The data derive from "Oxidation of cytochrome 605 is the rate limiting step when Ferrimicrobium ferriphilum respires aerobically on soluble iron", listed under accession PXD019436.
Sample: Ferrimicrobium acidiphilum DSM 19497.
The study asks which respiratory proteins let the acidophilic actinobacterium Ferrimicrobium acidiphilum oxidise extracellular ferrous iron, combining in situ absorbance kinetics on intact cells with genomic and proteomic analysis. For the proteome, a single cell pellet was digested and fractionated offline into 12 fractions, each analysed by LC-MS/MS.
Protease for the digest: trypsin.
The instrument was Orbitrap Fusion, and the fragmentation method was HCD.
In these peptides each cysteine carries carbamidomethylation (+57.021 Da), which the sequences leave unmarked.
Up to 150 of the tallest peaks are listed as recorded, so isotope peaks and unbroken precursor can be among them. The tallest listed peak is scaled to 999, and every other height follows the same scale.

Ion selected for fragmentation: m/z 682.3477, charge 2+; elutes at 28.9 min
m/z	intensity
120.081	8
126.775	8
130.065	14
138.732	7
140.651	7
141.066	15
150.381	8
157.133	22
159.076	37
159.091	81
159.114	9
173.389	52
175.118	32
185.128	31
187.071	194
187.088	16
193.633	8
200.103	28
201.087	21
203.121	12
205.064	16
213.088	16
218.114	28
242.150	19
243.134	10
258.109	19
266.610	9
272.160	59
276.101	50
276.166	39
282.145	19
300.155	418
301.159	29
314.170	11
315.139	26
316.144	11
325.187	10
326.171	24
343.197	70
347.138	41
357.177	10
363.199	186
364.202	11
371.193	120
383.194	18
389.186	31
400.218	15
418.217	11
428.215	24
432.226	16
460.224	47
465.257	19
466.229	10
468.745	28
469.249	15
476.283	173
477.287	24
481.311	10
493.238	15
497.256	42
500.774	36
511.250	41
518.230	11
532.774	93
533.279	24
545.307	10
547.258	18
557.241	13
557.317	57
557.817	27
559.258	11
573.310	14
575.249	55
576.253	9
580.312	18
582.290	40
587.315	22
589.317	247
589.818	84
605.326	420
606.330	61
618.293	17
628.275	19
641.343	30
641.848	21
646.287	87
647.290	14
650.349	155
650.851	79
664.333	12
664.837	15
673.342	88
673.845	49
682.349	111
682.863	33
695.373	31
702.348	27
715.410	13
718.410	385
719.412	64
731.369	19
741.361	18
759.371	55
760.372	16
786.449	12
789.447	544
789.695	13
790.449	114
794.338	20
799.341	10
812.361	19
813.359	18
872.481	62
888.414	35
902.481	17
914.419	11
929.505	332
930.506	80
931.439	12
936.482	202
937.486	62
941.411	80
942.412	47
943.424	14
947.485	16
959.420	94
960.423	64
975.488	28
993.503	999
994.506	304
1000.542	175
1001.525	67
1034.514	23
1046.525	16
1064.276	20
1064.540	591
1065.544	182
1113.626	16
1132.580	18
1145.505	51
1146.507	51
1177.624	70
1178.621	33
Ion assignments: 175.12 y1 +R | 276.17 y2 +T | 363.20 y3 +S | 476.28 y4 +L | 605.33 y5 +E | 718.41 y6 +I | 789.45 y7 +A | 936.48 y8 +M(ox) | 468.75 y8++ | 993.50 y9 +G | 497.26 y9++ | 1064.54 y10 +A | 532.77 y10++ | 1177.62 y11 +L | 589.32 y11++ | 187.07 b2 +GE | 300.16 b3 +L | 371.19 b4 +A | 428.22 b5 +G | 575.25 b6 +M(ox) | 646.29 b7 +A | 759.37 b8 +I | 888.41 b9 +E | 587.32 y5-H2O | 872.48 y8-CH4SO | 929.51 y9-CH4SO | 975.49 y9-H2O | 465.26 y9-CH4SO++ | 1000.54 y10-CH4SO | 1046.53 y10-H2O | 500.77 y10-CH4SO++ | 1113.63 y11-CH4SO | 557.32 y11-CH4SO++ | 580.31 y11-H2O++ | 282.15 b3-H2O | 511.25 b6-CH4SO | 557.24 b6-H2O | 582.29 b7-CH4SO | 628.28 b7-H2O | 695.37 b8-CH4SO | 741.36 b8-H2O | 159.08 a2 | 272.16 a3 | 343.20 a4 | 400.22 a5 | 547.26 a6 | 618.29 a7 | 650.35 prec-CH4SO++ | 673.34 prec-H2O++ | 682.35 prec++ | 157.13 internal LA-CO | 185.13 internal LA | 205.06 internal GM(ox) | 242.15 internal LAG | 243.13 internal EL | 276.10 internal AGM(ox) | 314.17 internal ELA | 347.14 internal AGM(ox)A | 389.19 internal LAGM(ox) | 301.16 b3 13C | 364.20 y3 13C | 469.25 y8++ 13C | 477.29 y4 13C | 533.28 y10++ 13C | 557.82 y11-CH4SO++ 13C | 576.25 b6 13C | 589.82 y11++ 13C | 606.33 y5 13C | 647.29 b7 13C | 650.85 prec-CH4SO++ 13C | 673.85 prec-H2O++ 13C | 719.41 y6 13C | 760.37 b8 13C | 790.45 y7 13C | 930.51 y9-CH4SO 13C | 937.49 y8 13C | 994.51 y9 13C | 1065.54 y10 13C | 1178.62 y11 13C
Best hit: GELAGM(ox)AIELSTR
Estimated probability: 99%
Close rivals: nothing close
PTMs: oxidation on M6 | Monoisotopic mass: 1362.6813 Da | Precursor mass error: -0.3 ppm | Share of listed intensity explained: 85% | Cleavages seen: 11 of 12 | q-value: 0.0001 | Observed mass: 1362.681 Da | Residues whose order the peaks leave open: G1-E2
Looks chimeric with: MVVSCAGIGIAER, 2+, precursor 681.85. Ions: 545.31 y5 | 715.41 y7 | 786.45 y8 | 1132.58 y11